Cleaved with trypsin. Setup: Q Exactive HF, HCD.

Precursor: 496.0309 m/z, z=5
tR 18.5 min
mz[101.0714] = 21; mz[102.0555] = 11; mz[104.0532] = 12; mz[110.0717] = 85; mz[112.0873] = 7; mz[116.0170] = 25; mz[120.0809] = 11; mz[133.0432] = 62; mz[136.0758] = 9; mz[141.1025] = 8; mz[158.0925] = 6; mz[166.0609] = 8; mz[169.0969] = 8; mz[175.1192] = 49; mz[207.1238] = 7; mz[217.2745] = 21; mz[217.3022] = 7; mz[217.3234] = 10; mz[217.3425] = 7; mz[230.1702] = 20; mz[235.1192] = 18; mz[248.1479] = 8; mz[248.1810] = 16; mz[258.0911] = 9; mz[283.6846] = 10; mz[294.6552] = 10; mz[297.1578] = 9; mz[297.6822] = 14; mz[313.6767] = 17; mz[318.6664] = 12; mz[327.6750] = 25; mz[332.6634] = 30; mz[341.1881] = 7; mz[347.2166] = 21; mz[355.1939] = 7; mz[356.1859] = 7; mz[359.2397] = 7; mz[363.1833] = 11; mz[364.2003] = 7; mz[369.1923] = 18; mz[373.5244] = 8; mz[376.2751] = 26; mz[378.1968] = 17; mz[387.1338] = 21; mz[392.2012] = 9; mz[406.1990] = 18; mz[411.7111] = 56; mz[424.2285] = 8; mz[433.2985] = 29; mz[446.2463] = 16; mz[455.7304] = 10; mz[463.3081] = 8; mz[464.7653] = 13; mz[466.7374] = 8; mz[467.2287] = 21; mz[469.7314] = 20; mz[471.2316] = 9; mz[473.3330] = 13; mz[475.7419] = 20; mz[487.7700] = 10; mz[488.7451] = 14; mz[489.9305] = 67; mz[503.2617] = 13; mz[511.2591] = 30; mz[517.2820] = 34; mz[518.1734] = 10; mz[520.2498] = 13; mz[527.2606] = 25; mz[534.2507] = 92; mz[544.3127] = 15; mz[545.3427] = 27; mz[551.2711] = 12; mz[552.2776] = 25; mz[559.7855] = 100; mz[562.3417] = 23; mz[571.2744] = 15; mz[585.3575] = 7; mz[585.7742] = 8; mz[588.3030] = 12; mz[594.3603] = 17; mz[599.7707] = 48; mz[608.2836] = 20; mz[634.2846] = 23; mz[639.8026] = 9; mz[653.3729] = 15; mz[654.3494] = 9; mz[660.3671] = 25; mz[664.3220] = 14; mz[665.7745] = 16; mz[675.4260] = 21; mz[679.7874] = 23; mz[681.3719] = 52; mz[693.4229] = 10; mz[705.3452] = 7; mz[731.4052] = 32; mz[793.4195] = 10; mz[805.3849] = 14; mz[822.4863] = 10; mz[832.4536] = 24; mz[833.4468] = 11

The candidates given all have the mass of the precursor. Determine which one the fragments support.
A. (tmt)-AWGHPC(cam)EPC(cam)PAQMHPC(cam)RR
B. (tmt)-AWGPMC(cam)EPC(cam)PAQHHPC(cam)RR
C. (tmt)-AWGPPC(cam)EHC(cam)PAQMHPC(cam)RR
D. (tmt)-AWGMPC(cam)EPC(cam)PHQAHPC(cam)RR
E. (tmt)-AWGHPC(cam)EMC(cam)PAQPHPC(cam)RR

Candidate E.

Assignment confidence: 0.99
Annotated peaks:
m/z 101.0714: immonium Q
m/z 102.0555: immonium E
m/z 104.0532: immonium M
m/z 110.0717: immonium H
m/z 112.0873: immonium R-NH3
m/z 133.0432: immonium C(cam)
m/z 158.0925: y1-NH3+
m/z 175.1192: y1+
m/z 230.1702: tag ion
m/z 294.6552: y4++
m/z 297.1578: internal-PAQ
m/z 341.1881: b4++
m/z 363.1833: y5++
m/z 373.5244: y9+++
m/z 387.1338: internal-PC(cam)E
m/z 411.7111: y6++
m/z 467.2287: y7-NH3++
m/z 469.7314: b6++
m/z 475.7419: y7++
m/z 511.2591: y8++
m/z 518.1734: internal-PC(cam)EM
m/z 534.2507: b7++
m/z 544.3127: b3+
m/z 551.2711: y9-NH3++
m/z 559.7855: y9++
m/z 571.2744: y4-NH3+
m/z 588.3030: y4+
m/z 599.7707: b8++
m/z 639.8026: y10++
m/z 653.3729: a4+
m/z 679.7874: b9++
m/z 681.3719: b4+
m/z 805.3849: y6-NH3+